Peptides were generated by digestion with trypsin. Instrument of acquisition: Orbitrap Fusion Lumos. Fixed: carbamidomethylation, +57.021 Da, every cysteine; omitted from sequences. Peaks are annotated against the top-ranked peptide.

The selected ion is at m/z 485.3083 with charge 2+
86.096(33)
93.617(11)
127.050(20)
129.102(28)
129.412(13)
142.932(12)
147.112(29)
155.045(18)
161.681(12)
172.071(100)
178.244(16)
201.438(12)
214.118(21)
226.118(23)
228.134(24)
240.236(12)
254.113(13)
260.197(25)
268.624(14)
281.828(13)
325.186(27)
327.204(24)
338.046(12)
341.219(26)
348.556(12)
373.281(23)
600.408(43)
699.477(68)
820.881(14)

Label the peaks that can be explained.
  86.096 imm. L/I
  129.102 y1-H2O
  147.112 y1
  155.045 b2-NH3
  172.071 b2
  214.118 int(NV)
  228.134 int(NI)
  254.113 b3-NH3
  260.197 y2
  327.204 int(VNI)
  341.219 int(NII)
  373.281 y3
  600.408 y5
  699.477 y6

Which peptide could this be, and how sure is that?
1) GNVVNIILK 99%